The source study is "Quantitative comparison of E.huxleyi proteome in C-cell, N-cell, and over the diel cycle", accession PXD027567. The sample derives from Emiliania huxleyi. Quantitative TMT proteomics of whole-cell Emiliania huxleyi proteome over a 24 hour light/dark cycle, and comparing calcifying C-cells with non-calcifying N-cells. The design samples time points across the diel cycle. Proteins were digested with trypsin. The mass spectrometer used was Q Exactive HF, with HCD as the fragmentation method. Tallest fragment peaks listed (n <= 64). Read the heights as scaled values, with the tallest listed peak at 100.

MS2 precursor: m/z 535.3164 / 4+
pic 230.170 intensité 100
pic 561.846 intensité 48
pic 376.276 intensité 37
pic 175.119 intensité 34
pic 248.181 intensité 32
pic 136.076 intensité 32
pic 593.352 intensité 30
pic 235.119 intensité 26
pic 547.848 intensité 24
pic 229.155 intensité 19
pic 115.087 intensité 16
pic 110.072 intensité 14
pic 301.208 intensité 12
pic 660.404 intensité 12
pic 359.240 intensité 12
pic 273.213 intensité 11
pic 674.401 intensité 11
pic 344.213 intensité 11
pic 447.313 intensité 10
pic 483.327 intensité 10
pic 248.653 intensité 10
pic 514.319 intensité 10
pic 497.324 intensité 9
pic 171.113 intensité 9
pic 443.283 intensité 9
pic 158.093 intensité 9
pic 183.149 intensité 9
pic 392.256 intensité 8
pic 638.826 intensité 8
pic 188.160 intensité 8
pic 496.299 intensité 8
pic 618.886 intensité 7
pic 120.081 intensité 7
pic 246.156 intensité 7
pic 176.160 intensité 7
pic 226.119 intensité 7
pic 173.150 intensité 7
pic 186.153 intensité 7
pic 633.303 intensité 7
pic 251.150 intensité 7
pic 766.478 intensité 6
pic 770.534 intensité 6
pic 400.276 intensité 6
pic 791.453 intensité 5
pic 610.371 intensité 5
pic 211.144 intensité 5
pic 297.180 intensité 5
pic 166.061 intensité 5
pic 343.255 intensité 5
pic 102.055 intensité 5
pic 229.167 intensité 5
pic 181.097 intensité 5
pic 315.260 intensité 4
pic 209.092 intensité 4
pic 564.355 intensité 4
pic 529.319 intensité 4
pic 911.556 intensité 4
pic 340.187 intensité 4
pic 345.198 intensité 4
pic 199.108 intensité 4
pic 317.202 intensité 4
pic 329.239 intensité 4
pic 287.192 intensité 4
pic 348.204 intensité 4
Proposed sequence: (tmt)-NVALRPLEPQPTPHLAR (99%)
PTMs: a TMT 6/10/11-plex tag on the N-terminus | Chemical formula: C93[13C]4H161N28[15N]O25 | Calculated monoisotopic mass: 2137.2323 Da | Error: +2.0 ppm | Share of listed intensity explained: 47% | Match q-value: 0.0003 | Observed mass: 2137.236 Da | Residues whose order the peaks leave open: L4-R5, P6-L7, P11-T12
Annotation: imm E = 102.055; imm H = 110.072; y1-NH3 = 158.093; y1 = 175.119; whole tag = 230.170; y2 = 246.156; y4(2+) = 248.653; y5(2+) = 297.180; int(PLE) = 340.187; b1 = 344.213; int(PHL) = 348.204; y3 = 359.240; b5(2+) = 392.256; b2 = 443.283; y4 = 496.299; b7(2+) = 497.324; b3 = 514.319; b8(2+) = 561.846; y5 = 593.352; b9(2+) = 610.371; b10(2+) = 674.401; b5-NH3 = 766.478; y7 = 791.453